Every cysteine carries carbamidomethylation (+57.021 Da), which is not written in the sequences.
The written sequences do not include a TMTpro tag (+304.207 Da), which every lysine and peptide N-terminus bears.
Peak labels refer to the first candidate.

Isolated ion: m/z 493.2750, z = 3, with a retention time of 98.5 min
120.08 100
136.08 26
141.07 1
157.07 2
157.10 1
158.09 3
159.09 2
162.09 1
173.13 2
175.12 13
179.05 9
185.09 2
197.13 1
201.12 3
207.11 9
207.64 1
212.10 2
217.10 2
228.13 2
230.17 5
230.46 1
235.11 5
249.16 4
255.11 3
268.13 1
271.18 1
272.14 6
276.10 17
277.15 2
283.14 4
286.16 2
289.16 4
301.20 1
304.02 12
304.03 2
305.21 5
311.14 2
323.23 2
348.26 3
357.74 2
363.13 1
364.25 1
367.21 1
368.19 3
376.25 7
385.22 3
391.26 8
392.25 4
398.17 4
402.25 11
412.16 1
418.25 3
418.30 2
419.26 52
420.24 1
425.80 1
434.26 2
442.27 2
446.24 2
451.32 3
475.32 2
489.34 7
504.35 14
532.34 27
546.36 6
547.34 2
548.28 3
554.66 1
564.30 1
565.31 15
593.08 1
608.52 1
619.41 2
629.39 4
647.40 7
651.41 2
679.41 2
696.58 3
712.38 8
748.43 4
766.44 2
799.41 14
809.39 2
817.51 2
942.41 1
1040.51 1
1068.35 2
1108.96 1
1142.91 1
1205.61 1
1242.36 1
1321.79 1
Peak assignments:
120.08 → immonium F
136.08 → immonium Y
158.09 → y1-NH3
175.12 → y1
207.11 → int. FS-CO
217.10 → int. FS-H2O
228.13 → int. LN
235.11 → int. FS
249.16 → int. YL-CO
272.14 → y2-NH3
277.15 → int. YL
283.14 → int. FY-CO
289.16 → y2
305.21 → tag ion
311.14 → int. FY
385.22 → y3-NH3
391.26 → a1
398.17 → int. SFY
402.25 → y3
419.26 → b1
504.35 → a2
532.34 → b2
548.28 → y4-NH3
565.31 → y4
651.41 → a3
679.41 → b3
712.38 → y5
748.43 → b4-H2O
766.44 → b4
799.41 → y6
Match: NIFSFYLNR
ID confidence: near certain
Modified residues: only the fixed ones
Molecular formula: C64[13C]7H105N15[15N]2O17
Matched intensity: 69%
Protein match: Cathepsin D (Ctsd, P24268)
Position in protein: 222-230
Taxon: Rattus norvegicus
Observed mass: 1476.803 Da

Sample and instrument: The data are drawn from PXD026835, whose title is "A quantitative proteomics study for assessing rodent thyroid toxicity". Sample species: Rattus norvegicus. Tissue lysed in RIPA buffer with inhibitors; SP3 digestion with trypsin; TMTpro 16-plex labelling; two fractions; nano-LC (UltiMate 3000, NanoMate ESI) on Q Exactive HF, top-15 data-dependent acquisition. Recorded for this sample: strain: Wistar (RjHan:WI), male; material: liver; fraction: 1. The proteins were cleaved with trypsin. The measurements used Q Exactive HF as the mass spectrometer and HCD for fragmentation.